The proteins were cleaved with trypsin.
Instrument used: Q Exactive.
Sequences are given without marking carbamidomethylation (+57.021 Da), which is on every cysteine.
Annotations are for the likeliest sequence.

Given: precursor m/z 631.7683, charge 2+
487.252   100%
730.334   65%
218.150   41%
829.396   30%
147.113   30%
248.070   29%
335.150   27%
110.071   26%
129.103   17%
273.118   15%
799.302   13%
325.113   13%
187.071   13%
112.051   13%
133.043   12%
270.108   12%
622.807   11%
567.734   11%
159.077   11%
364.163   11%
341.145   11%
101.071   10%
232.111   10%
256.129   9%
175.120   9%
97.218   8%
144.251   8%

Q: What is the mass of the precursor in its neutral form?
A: In daltons, 1261.522, from (m/z − 1.00728) × 2.

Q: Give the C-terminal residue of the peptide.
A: Lysine [K].

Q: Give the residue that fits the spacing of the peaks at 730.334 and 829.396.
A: The distance between the peaks is 99.062, which fits the residue mass of valine (V), 99.068.

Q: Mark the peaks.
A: [(147.113, "y1"), (218.150, "y2"), (487.252, "y5"), (730.334, "y7"), (829.396, "y8"), (187.071, "b2"), (129.103, "y1-H2O"), (159.077, "a2"), (248.070, "int SC"), (270.108, "int PGD"), (341.145, "int NEP"), (133.043, "imm. C(cam)")]

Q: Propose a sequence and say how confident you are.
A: ADSCVNEPGDAK (99%)

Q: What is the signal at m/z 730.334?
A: The m/z 730.334 peak is y7, meaning the last 7 residues (NEPGDAK), charge 1+.

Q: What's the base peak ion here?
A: m/z: 487.252 | Ion: y5 | Description: the last 5 residues (PGDAK), charge 1+

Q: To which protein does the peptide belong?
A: OmpA domain protein (MXAN_4799, Q1D313), residues 463 to 474.